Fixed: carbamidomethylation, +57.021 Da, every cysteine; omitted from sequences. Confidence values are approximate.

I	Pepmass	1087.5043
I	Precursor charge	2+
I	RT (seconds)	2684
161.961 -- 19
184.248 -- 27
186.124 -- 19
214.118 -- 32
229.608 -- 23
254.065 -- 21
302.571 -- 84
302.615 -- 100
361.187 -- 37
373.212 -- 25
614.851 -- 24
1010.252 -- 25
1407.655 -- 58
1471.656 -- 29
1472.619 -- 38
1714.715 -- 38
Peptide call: NVFVNEPYQGQQM[Oxidation]SYPTR - 90%
Precursor error: +1.9 ppm; Bonds covered: 5 of 17; Source protein: Uncharacterized protein (ASPBRDRAFT_141046, A0A1L9V0J0); Protein positions: 100-117; Protein's organism: Aspergillus brasiliensis
Peak assignments: 373.212 y3; 1471.656 y12; 1714.715 y14; 214.118 b2; 361.187 b3; 1407.655 y12-64; 186.124 a2

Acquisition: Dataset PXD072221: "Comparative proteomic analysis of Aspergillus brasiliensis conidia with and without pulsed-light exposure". The biological source of the sample is Aspergillus brasiliensis CBS 101740. Recorded for this sample: strain: CBS 101740; material: conidia; treatment: untreated control; dose: 0 J/cm2. Digest: trypsin. Analysis was carried out on Q Exactive HF.